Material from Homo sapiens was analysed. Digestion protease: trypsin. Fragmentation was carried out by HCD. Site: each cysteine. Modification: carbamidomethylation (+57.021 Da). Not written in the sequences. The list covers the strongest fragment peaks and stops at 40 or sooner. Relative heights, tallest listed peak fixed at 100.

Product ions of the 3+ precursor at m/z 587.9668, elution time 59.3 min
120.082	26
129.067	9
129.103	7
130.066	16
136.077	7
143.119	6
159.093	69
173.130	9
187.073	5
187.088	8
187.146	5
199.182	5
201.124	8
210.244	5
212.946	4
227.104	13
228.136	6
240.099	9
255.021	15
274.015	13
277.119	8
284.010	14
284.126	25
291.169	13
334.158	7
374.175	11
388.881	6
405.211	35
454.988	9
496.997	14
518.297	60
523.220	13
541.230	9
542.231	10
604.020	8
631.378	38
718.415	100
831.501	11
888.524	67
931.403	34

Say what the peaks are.
y3 (291.169), y4 (405.211), y5 (518.297), y6 (631.378), y7 (718.415), y8 (831.501), y9 (888.524), b5 (541.230), b8 (931.403), y1-H2O (129.103), b2-H2O (240.099), b5-H2O (523.220), internal-LS-CO (173.130), internal-LS (201.124), internal-PE (227.104), internal-IN (228.136), internal-EF (277.119), internal-GPE (284.126), internal-FW (334.158), internal-PEF (374.175), imm F (120.082), imm W (159.093)

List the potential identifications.
EQGPEFWGLSLINSGK (prob. 99%)

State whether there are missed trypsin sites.
Missed sites: 0.

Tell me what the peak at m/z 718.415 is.
At m/z 718.415 the ion is y7, which denotes the last 7 residues (SLINSGK), charge 1+.

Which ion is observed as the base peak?
m/z 718.415 is identified as y7, representing the last 7 residues (SLINSGK), charge 1+.

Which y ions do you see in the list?
y3, y4, y5, y6, y7, y8 and y9.